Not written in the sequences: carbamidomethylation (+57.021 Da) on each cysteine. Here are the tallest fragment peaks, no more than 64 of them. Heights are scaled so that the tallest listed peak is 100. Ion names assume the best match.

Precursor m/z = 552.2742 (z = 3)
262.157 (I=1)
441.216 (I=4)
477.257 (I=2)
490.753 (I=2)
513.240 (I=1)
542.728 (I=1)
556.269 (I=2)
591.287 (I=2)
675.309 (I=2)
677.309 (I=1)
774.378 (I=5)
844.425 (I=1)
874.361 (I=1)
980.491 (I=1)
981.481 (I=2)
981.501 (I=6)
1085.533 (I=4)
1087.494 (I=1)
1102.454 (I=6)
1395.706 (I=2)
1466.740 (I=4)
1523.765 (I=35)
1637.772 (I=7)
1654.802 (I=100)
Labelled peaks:
441.216,b8++
490.753,b9++
556.269,b10++
591.287,y11++
675.309,y6
774.378,y7
980.491,b9
1395.706,y12
1466.740,y13
1523.765,y14
1654.802,precursor
Peptide: MGAK[hydroxyisobutyryl]NHGVVMPDANK - 0.90
Modifications: hydroxyisobutyrylation on K4; Monoisotopic mass: 1653.7967 Da; Share of listed intensity explained: 82%; Species: Mus musculus; Precursor neutral mass: 1653.801 Da; Termini: one end was not made by the enzyme

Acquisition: Species sampled: Mus musculus. Sample details: material: kidney. enzyme=trypsin. Acquired on timsTOF Pro. Fragments with a clear isotope pattern were recalculated as singly charged ions.